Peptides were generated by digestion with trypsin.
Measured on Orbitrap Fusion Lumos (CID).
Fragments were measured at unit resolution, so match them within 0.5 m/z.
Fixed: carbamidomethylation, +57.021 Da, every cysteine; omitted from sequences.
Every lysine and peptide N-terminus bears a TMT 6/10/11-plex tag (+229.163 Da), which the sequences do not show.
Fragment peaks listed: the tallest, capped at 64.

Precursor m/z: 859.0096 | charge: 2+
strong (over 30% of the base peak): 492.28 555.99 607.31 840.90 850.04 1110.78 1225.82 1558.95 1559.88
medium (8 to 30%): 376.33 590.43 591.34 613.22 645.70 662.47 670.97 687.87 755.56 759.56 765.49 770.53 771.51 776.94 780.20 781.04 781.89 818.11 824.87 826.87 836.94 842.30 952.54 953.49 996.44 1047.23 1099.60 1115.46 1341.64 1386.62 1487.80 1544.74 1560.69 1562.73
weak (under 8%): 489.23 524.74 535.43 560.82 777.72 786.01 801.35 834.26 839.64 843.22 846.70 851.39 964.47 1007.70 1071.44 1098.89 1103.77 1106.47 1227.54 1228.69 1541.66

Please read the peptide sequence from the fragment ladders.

For the precursor at m/z 859.0096 in charge state 2+, the neutral mass is 1716.005 Da.

y ladder as read from the C-terminus, with water plus a proton (19.018) as the base:
y1 376.33: +357.31 = K(+229.16)
y3 590.43: +214.10 = possibly D + V, or L/I + T (order not shown)
y5 1110.78: +520.35 = possibly K(+229.16) + Y (order not shown)
y6 1225.82: +115.04 = D
Gap from the last y ion to MH+: 491.19 = possibly D + F, or D + M(+15.99), or M + M, or V + Y, after taking off the terminal +229.16 (order not shown)

Series: b; read from: N-terminus; start: a proton (1.007):
b2 492.28: +491.27 = possibly D + F, or D + M(+15.99), or M + M, or V + Y, after taking off the terminal +229.16 (order not shown)
b3 607.31: +115.03 = D
b4 964.47: +357.16 = K(+229.16)
b6 1228.69: +264.22 = possibly T + Y (order not shown)
b7 1341.64: +112.95 = L/I
Final b -> MH+ less water: 357.36 = K(+229.16)

b 964.47 plus y 590.43 differs from the neutral mass plus two protons by 163.12 = Y
b 1228.69 plus y 590.43 differs from the neutral mass plus two protons by 101.10 = T

Result: [491.27 Da]DKYTLK, incomplete where a mass is shown. Each L may be isoleucine.

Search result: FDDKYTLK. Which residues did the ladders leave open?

[+229.1629]-FD weighs 491.258, for the gap of 491.27.
Its calculated mass is 1716.007 Da, and the precursor gives 1716.005.

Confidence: near certain
Fragment assignments:
y5++ 555.99
y5 1110.78
b3 607.31
prec-H2O++ 850.04
y6 1225.82
b2 492.28
b7 1341.64
y7++ 670.97
y1 376.33
a5 1099.60
y3 590.43
b6 1228.69
b4 964.47